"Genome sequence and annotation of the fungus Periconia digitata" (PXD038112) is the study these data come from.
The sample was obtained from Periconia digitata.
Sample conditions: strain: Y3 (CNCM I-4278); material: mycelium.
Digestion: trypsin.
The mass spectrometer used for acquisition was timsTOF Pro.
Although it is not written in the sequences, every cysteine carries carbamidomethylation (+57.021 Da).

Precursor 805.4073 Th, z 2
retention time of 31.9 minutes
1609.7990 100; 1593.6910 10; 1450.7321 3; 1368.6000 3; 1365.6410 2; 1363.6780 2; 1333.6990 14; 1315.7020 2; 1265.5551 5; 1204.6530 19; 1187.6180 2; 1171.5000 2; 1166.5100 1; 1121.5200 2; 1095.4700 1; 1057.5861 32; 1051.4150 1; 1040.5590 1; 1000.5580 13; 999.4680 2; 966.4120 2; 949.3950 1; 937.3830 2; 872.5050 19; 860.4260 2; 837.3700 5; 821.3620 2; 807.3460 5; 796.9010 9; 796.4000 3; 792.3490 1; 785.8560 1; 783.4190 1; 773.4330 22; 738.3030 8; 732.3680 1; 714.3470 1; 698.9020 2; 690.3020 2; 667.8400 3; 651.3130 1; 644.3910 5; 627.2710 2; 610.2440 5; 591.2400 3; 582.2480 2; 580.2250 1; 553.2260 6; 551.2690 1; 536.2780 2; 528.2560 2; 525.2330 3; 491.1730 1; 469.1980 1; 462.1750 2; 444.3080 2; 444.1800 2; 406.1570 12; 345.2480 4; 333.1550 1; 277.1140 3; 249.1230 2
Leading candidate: FEEFGQVEEAVVVK
Confidence: firm
Elemental formula: C74H112N16O24
Bond coverage: 10 of 13
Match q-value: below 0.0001
Source protein: RRM domain-containing protein (PDIGIT_LOCUS2081, A0A9W4U7F3)
Location: 22-35
Peak labels: 345.2480 -> y3 | 444.3080 -> y4 | 644.3910 -> y6 | 773.4330 -> y7 | 872.5050 -> y8 | 1000.5580 -> y9 | 1057.5861 -> y10 | 1204.6530 -> y11 | 1333.6990 -> y12 | 277.1140 -> b2 | 406.1570 -> b3 | 553.2260 -> b4 | 610.2440 -> b5 | 738.3030 -> b6 | 837.3700 -> b7 | 966.4120 -> b8 | 1095.4700 -> b9 | 1265.5551 -> b11 | 1040.5590 -> y10-NH3 | 1187.6180 -> y11-NH3 | 949.3950 -> b8-NH3 | 249.1230 -> a2 | 525.2330 -> a4 | 582.2480 -> a5 | 796.4000 -> parent-H2O^2 | 796.9010 -> parent-NH3^2 | 1609.7990 -> parent | 333.1550 -> int. FGQ